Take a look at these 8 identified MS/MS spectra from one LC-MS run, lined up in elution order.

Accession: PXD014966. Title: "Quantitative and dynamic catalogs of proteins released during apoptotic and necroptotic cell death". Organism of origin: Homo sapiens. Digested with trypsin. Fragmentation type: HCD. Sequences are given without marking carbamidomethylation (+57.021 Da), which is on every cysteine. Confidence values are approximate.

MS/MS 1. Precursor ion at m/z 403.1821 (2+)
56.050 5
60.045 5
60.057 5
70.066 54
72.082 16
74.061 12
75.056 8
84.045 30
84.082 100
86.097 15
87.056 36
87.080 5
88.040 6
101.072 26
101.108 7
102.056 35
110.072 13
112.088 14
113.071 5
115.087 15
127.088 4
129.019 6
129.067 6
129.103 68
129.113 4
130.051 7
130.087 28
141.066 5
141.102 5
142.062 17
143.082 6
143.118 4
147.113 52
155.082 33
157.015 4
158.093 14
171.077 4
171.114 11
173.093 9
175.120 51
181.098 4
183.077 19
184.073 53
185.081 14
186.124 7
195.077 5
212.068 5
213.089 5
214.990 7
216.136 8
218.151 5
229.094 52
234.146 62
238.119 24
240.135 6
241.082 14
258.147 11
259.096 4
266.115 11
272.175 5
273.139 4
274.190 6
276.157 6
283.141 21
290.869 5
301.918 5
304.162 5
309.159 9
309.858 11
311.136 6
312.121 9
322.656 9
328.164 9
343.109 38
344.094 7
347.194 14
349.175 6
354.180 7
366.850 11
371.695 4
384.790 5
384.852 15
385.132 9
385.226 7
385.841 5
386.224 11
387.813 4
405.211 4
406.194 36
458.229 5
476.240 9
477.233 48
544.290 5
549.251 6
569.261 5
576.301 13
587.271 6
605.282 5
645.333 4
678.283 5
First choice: EAEEAEK
Reliability: 90%
PTMs: none
Assignments: Imm-E-H2O (84.045), Imm-K-NH3 (84.082), Imm-K (101.108), a1+ (102.056), y1-H2O+ (129.103), y1-NH3+ (130.087), y1+ (147.113), a2+ (173.093), b2-H2O+ (183.077), y2-H2O+ (258.147), y2+ (276.157), b3-H2O+ (312.121), y3+ (347.194), y4-H2O+ (458.229), y4+ (476.240), y5-H2O+ (587.271), y5+ (605.282)

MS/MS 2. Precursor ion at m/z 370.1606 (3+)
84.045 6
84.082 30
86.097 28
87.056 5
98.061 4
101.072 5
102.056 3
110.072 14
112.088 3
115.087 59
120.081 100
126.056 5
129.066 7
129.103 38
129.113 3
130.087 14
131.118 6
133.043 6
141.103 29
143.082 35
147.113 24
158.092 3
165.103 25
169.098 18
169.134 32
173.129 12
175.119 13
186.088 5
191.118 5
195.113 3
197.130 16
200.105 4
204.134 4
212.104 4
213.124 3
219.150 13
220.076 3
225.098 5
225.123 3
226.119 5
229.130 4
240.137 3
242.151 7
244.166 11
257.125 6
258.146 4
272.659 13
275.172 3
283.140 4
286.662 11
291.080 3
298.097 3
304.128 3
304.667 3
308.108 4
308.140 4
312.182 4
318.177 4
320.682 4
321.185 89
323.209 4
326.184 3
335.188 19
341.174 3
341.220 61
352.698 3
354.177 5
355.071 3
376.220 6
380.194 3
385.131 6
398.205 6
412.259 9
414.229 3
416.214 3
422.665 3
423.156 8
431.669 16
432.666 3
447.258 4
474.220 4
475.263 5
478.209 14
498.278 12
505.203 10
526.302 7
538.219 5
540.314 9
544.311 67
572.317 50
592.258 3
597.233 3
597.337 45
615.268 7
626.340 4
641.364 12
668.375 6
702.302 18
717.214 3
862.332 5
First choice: VFCSHCGNK
Reliability: 99%
PTMs: only the fixed ones
Assignments: Imm-K-NH3 (84.082), Imm-N (87.056), Imm-H (110.072), Imm-F (120.081), y1-H2O+ (129.103), y1-NH3+ (130.087), Imm-C(cam) (133.043), y1+ (147.113), a2+ (219.150), y5++ (308.140), y3+ (318.177), internal CSH (385.131), y7-H2O++ (422.665), y7-NH3++ (423.156), y7++ (431.669), y4+ (478.209), y8++ (505.203), y5+ (615.268), y6+ (702.302), y7+ (862.332)
Apparently also in the isolation window: VPPATQK (2+), giving b2+ (197.130), y2+ (275.172), y3+ (376.220), y4+ (447.258), y5+ (544.311), y6+ (641.364)

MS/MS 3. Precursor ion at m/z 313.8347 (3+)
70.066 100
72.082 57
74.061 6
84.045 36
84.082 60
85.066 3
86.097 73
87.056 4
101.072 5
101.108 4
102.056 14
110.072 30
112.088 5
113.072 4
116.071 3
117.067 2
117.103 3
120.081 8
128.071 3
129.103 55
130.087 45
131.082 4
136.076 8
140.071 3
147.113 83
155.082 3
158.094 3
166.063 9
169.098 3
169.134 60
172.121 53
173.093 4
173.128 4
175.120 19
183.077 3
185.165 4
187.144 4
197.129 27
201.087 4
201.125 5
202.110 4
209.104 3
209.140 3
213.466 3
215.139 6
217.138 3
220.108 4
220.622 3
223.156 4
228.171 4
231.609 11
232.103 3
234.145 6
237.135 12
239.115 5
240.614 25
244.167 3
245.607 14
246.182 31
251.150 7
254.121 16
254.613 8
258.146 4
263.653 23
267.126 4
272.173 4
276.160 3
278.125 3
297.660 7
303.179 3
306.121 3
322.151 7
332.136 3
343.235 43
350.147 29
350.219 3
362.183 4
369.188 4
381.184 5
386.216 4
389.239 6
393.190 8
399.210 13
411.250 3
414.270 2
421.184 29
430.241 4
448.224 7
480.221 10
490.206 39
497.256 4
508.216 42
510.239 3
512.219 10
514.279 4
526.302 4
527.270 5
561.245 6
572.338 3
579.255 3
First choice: ETHASAPVK
Reliability: 99%
PTMs: none
Assignments: Imm-P (70.066), Imm-V (72.082), y1++ (74.061), Imm-E-H2O (84.045), Imm-K-NH3 (84.082), Imm-K (101.108), a1+ (102.056), Imm-H (110.072), y1-H2O+ (129.103), y1-NH3+ (130.087), y1+ (147.113), internal AP (169.098), internal PV-CO (169.134), y3++ (172.121), internal PV (197.129), internal HA (209.104), y2-H2O+ (228.171), internal TH (239.115), y2+ (246.182), y5++ (251.150), b5-H2O++ (254.613), y3+ (343.235), b3-H2O+ (350.147), y4+ (414.270), b4-H2O+ (421.184), b5-H2O+ (508.216), y6+ (572.338), b6-H2O+ (579.255)

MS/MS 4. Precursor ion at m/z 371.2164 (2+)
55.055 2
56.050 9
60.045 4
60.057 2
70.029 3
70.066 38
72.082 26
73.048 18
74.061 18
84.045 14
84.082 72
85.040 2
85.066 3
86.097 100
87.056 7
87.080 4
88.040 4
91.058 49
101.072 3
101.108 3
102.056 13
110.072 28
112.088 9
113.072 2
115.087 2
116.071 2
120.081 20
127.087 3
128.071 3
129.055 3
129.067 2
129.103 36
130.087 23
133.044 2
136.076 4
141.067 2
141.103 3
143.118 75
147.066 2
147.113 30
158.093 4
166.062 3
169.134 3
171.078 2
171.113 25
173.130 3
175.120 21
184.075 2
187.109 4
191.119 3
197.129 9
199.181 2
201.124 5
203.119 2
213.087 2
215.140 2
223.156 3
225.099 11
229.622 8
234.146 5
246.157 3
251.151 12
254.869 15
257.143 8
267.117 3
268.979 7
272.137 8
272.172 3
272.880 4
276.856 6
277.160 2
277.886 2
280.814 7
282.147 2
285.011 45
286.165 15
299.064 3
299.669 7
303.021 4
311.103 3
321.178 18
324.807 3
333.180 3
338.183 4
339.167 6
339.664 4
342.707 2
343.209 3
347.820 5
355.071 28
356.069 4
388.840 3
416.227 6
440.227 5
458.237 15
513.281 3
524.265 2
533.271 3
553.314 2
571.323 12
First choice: GLLHSSK
Reliability: 99%
PTMs: none
Assignments: Imm-S (60.045), Imm-K-NH3 (84.082), Imm-L/I (86.097), Imm-K (101.108), Imm-H (110.072), y1-H2O+ (129.103), y1-NH3+ (130.087), a2+ (143.118), y1+ (147.113), b2+ (171.113), y4++ (229.622), y2+ (234.146), y5-H2O++ (277.160), y5++ (286.165), y3+ (321.178), internal LHS (338.183), y6++ (342.707), y4-H2O+ (440.227), y4+ (458.237), y5-H2O+ (553.314), y5+ (571.323)

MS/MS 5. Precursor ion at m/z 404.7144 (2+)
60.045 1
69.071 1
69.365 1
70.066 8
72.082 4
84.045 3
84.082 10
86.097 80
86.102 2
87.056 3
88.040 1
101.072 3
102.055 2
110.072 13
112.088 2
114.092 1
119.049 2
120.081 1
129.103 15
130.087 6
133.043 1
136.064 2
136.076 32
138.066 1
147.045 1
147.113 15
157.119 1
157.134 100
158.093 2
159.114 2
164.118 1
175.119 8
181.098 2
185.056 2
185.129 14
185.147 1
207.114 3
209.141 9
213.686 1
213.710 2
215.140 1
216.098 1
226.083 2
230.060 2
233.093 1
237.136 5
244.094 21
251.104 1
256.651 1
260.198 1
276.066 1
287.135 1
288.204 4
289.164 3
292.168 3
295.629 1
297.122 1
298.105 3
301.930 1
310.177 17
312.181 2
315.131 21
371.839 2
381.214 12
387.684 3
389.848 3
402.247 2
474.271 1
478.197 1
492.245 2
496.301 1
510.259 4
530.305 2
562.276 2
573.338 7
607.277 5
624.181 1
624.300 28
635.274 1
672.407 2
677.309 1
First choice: AINEAYK
Reliability: 99%
PTMs: none
Assignments: Imm-E-H2O (84.045), Imm-K-NH3 (84.082), Imm-L/I (86.097), Imm-N (87.056), Imm-E (102.055), y1-H2O+ (129.103), y1-NH3+ (130.087), Imm-Y (136.076), y1+ (147.113), a2+ (157.134), b2+ (185.129), internal NE-CO (216.098), internal NE-H2O (226.083), internal NE (244.094), y2-H2O+ (292.168), internal NEA-H2O (297.122), y2+ (310.177), internal NEA (315.131), y3+ (381.214), internal NEAY (478.197), y4-H2O+ (492.245), y4+ (510.259), y5-NH3+ (607.277), y5+ (624.300)

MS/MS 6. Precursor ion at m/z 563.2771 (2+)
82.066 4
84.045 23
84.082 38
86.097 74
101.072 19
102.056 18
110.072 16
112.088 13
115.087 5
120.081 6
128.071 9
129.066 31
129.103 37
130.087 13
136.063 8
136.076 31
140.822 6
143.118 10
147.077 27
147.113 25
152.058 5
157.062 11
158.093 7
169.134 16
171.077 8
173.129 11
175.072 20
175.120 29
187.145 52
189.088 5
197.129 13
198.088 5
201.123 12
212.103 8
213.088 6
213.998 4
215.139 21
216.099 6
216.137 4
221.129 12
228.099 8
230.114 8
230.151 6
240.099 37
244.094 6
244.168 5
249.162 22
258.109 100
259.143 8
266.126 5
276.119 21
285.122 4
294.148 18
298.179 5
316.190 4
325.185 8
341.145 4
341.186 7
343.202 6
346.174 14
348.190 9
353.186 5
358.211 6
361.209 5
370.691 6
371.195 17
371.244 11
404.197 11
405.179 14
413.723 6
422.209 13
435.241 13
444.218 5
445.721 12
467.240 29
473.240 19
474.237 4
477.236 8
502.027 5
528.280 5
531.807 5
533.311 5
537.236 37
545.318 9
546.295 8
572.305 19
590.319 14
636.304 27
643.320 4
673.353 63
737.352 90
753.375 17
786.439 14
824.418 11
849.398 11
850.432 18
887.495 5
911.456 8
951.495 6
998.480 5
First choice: SSTITVDQM(ox)K
Reliability: 99%
PTMs: oxidation on M9
Assignments: Imm-Q-NH3 (84.045), Imm-K-NH3 (84.082), Imm-L/I (86.097), Imm-Q (101.072), y1-H2O+ (129.103), y1-NH3+ (130.087), a2+ (147.077), y1+ (147.113), b2-H2O+ (157.062), b2+ (175.072), y2-CH4SO+ (230.151), b3-H2O+ (258.109), b3+ (276.119), y2+ (294.148), internal TIT-H2O (298.179), internal TIT (316.190), y3-CH4SO+ (358.211), b4-H2O+ (371.195), y3-H2O+ (404.197), y3-NH3+ (405.179), y3+ (422.209), y8-H2O++ (467.240), y4-CH4SO+ (473.240), y4+ (537.236), y5-CH4SO+ (572.305), y5+ (636.304), y6-CH4SO+ (673.353), y6+ (737.352), y7-CH4SO+ (786.439), y7+ (850.432), y8+ (951.495)

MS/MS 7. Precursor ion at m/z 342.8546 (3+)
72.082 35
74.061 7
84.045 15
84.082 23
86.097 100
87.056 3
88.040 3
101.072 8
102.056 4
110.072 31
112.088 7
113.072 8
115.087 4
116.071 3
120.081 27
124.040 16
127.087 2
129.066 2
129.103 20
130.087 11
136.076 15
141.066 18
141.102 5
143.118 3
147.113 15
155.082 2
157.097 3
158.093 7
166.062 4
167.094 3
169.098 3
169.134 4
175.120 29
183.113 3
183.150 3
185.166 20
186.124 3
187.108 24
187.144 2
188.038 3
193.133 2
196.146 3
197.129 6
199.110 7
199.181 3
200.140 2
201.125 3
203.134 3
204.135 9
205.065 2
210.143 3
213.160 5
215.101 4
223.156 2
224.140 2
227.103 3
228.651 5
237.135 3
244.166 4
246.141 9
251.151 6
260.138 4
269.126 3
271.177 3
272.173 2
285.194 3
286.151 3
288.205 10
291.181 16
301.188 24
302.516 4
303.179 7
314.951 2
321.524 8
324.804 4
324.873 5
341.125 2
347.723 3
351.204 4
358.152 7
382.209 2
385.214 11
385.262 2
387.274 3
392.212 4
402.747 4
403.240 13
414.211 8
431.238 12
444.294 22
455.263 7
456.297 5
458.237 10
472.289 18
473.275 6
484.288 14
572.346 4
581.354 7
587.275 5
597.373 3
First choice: GM(ox)QLHGVLR
Reliability: 99%
PTMs: oxidation on M2
Assignments: Imm-V (72.082), Imm-Q-NH3 (84.045), Imm-L/I (86.097), Imm-Q (101.072), Imm-H (110.072), Imm-R-NH3 (112.088), b2-CH4SO+ (141.066), y1-NH3+ (158.093), y1+ (175.120), b2+ (205.065), b3-CH4SO+ (269.126), y2-NH3+ (271.177), y2+ (288.205), y5++ (291.181), parent-CH4SO+++ (321.524), y6++ (347.723), b4-CH4SO+ (382.209), y3+ (387.274), y7-NH3++ (403.240), y4+ (444.294), y5+ (581.354)

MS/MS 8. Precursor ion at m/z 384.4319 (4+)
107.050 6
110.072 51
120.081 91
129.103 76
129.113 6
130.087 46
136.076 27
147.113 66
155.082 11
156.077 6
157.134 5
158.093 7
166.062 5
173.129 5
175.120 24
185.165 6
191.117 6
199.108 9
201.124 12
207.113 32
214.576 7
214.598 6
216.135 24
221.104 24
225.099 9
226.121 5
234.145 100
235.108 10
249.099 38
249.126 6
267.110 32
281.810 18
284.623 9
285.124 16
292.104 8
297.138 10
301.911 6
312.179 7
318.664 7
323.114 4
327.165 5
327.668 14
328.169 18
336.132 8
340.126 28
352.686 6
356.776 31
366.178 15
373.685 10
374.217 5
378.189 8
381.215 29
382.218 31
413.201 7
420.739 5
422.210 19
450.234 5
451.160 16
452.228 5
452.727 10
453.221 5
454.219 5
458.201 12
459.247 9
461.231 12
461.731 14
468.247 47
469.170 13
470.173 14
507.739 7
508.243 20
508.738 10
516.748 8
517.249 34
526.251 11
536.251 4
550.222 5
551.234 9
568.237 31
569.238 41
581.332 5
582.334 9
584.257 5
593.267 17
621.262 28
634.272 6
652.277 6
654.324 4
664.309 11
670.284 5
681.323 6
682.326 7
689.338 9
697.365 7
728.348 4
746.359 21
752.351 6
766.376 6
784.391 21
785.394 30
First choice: DREGYAPGTEFHR
Reliability: 99%
PTMs: none
Assignments: Imm-H (110.072), Imm-F (120.081), Imm-R (129.113), Imm-Y (136.076), y1-NH3+ (158.093), y1+ (175.120), internal APG (226.121), y7+++ (281.810), y2+ (312.179), internal APGT (327.165), y6++ (373.685), y7-H2O++ (413.201), y7++ (422.210), b4+ (458.201), y3+ (459.247), a5+ (593.267), b5+ (621.262), y5+ (689.338), y6-H2O+ (728.348), y6+ (746.359)